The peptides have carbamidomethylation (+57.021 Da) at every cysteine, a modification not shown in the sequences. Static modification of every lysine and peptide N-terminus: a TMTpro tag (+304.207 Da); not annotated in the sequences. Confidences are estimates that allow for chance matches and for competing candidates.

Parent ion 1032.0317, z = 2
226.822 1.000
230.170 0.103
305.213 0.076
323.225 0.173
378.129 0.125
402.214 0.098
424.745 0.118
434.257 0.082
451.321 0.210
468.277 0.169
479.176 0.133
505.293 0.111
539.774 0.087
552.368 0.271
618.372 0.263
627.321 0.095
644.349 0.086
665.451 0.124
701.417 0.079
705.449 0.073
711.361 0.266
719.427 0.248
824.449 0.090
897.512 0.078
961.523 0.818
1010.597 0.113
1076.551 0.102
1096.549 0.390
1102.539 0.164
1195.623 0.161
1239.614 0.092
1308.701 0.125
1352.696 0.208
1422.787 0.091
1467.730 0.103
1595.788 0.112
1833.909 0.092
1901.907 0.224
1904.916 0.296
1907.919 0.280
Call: YQDLYDAFVGPAPFR
Probability correct: 99%
PTMs: only the fixed ones | Calculated monoisotopic mass: 2062.0485 Da | Mass error: +0.2 ppm | Explained intensity: 33% | Backbone bonds with an ion: 7 of 14 | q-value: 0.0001 | Precursor neutral mass: 2062.049 Da | Order taken from the database: A7-V9, G10-R15
Fragment ions:
226.822 1.000 = ?
230.170 0.103 = ?
305.213 0.076 = cleaved tag
323.225 0.173 = ?
378.129 0.125 = ?
402.214 0.098 = y3-NH3
424.745 0.118 = ?
434.257 0.082 = ?
451.321 0.210 = ?
468.277 0.169 = b1
479.176 0.133 = ?
505.293 0.111 = ?
539.774 0.087 = ?
552.368 0.271 = ?
618.372 0.263 = ?
627.321 0.095 = y6-NH3
644.349 0.086 = y6
665.451 0.124 = ?
701.417 0.079 = ?
705.449 0.073 = ?
711.361 0.266 = b3
719.427 0.248 = ?
824.449 0.090 = b4
897.512 0.078 = ?
961.523 0.818 = y9
1010.597 0.113 = ?
1076.551 0.102 = y10
1096.549 0.390 = ?
1102.539 0.164 = b6
1195.623 0.161 = ?
1239.614 0.092 = y11
1308.701 0.125 = ?
1352.696 0.208 = y12
1422.787 0.091 = ?
1467.730 0.103 = y13
1595.788 0.112 = y14
1833.909 0.092 = ?
1901.907 0.224 = ?
1904.916 0.296 = ?
1907.919 0.280 = ?

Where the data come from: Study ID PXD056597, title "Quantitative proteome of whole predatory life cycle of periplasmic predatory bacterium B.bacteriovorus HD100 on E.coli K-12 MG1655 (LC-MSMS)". The biological source of the sample is Bdellovibrio bacteriovorus HD100. Conditions of this sample: strain: HD100 and K-12 MG1655; material: cell pellet; genotype: wild type; medium: Ca/HEPES buffer. Digestion of the proteins employed trypsin. MS used: Orbitrap Fusion Lumos.